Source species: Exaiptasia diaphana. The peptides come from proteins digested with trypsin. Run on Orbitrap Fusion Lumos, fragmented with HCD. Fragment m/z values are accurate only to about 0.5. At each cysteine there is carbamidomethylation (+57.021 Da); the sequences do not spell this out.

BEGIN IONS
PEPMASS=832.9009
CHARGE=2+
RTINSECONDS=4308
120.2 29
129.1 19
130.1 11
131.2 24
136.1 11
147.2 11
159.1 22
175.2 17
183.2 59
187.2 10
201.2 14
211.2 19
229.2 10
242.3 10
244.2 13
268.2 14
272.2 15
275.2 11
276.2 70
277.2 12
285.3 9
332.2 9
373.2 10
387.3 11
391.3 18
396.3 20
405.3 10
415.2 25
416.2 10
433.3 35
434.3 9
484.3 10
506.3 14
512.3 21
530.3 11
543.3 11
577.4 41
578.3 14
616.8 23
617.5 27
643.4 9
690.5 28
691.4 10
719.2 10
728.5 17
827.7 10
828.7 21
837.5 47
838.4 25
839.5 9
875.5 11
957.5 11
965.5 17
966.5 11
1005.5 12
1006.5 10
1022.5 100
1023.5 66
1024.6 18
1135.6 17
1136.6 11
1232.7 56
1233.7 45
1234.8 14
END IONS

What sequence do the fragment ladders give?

Precursor m/z 832.9009, charge 2+, neutral mass 1663.787 Da.

y series, read from the C-terminus, starting from water plus a proton (19.018):
y1 175.2: +156.2 = R
y2 276.2: +101.0 = T
y3 391.3: +115.1 = D
y4 506.3: +115.0 = D
y5 577.4: +71.1 = A
y6 690.5: +113.1 = L/I
y7 837.5: +147.0 = F
y8 965.5: +128.0 = K/Q
y9 1022.5: +57.0 = G
y10 1135.6: +113.1 = L/I
y11 1232.7: +97.1 = P
Remaining mass between the last y ion and MH+: 432.1 = residues not identified by this step

b series, N-terminal residue first, counted from a proton (1.007):
b2 275.2: +274.2 = maybe C(+57.02) + N, or H + H; order not shown
b3 332.2: +57.0 = G
b4 433.3: +101.1 = T
b5 530.3: +97.0 = P
b6 643.4: +113.1 = L/I

These steps get as far as [274.2]GTPLG(K/Q)FLADDTR, leaving the gaps open. Read L as L or I.

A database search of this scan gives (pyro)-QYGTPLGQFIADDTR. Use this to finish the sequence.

- (pyro)-QY: calculated 274.095, observed 274.2
Its calculated mass is 1663.784 Da, and the precursor gives 1663.787.

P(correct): 99%
Assigned peaks:
120.2 imm F
136.1 imm Y
175.2 y1
275.2 b2
276.2 y2
332.2 b3
373.2 y3-H2O
391.3 y3
405.3 a4
415.2 b4-H2O
433.3 b4
434.3 b4 isotope
506.3 y4
512.3 b5-H2O
530.3 b5
577.4 y5
578.3 y5 isotope
616.8 y11 2+
643.4 b6
690.5 y6
691.4 y6 isotope
837.5 y7
838.4 y7 isotope
957.5 b9-H2O
965.5 y8
966.5 y8 isotope
1005.5 y9-NH3
1022.5 y9
1023.5 y9 isotope
1135.6 y10
1136.6 y10 isotope
1232.7 y11
1233.7 y11 isotope